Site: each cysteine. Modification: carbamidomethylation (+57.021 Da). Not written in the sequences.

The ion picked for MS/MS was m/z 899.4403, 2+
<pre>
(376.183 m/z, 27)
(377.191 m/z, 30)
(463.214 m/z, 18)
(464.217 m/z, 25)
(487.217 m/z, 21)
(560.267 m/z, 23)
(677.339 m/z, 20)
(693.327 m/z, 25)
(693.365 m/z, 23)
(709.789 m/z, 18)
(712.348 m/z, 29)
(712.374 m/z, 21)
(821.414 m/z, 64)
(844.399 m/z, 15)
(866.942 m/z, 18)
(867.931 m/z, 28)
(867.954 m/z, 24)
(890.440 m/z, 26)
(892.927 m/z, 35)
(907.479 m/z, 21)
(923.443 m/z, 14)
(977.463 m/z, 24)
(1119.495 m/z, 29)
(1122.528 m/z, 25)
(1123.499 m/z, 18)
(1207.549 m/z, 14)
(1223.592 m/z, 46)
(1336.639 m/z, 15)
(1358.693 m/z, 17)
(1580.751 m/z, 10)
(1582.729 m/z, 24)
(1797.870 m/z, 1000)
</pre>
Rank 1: VEFSITANDKM[+15.9949]VNDAK
Match confidence: strong
Modified residues: oxidation on M11
Formula: C76H124N20O28S
Share of listed intensity explained: 70%
Cleavages seen: 6 of 15
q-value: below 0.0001
Measured neutral mass: 1796.866 Da
Annotated peaks:
<pre>
(376.183 m/z, 27) b3+
(377.191 m/z, 30) ?
(463.214 m/z, 18) b4+
(464.217 m/z, 25) ?
(487.217 m/z, 21) ?
(560.267 m/z, 23) ?
(677.339 m/z, 20) b6+
(693.327 m/z, 25) y6+
(693.365 m/z, 23) ?
(709.789 m/z, 18) ?
(712.348 m/z, 29) ?
(712.374 m/z, 21) ?
(821.414 m/z, 64) y7+
(844.399 m/z, 15) b8-H2O+
(866.942 m/z, 18) ?
(867.931 m/z, 28) ?
(867.954 m/z, 24) ?
(890.440 m/z, 26) p-H2O++
(892.927 m/z, 35) ?
(907.479 m/z, 21) ?
(923.443 m/z, 14) ?
(977.463 m/z, 24) b9+
(1119.495 m/z, 29) ?
(1122.528 m/z, 25) ?
(1123.499 m/z, 18) ?
(1207.549 m/z, 14) ?
(1223.592 m/z, 46) ?
(1336.639 m/z, 15) ?
(1358.693 m/z, 17) ?
(1580.751 m/z, 10) b14+
(1582.729 m/z, 24) ?
(1797.870 m/z, 1000) p+
</pre>

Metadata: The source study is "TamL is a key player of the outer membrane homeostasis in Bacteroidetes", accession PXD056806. organism=Flavobacterium johnsoniae. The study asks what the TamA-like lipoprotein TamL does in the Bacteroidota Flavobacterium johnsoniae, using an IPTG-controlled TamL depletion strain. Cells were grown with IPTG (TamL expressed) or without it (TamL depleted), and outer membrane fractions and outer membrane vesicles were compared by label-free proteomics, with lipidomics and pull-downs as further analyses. Peptides were produced with trypsin as the protease. MS used: timsTOF Pro.